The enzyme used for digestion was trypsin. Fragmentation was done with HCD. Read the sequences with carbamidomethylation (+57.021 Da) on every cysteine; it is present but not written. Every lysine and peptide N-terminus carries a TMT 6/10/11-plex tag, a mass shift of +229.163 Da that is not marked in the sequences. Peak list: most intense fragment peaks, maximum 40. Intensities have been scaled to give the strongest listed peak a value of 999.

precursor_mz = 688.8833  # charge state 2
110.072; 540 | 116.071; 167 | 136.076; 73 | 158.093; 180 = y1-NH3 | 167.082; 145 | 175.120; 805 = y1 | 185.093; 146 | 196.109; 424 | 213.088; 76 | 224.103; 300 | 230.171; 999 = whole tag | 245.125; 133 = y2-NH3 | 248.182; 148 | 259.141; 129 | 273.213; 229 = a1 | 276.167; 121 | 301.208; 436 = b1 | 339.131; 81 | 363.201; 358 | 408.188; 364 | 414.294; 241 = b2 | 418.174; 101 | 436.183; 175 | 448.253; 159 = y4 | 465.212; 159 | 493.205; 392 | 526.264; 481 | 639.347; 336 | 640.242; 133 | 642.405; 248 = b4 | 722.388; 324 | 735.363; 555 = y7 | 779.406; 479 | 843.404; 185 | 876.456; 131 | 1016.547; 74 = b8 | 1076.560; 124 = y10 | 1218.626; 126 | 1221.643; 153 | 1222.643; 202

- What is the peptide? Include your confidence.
  AIIDGTESVSR (confident)

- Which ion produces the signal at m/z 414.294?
  m/z 414.294 is assigned as b2, that is, the first 2 residues (AI), charge 1+.

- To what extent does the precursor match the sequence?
  The m/z calculates to 688.8828, so the error is +0.8 ppm.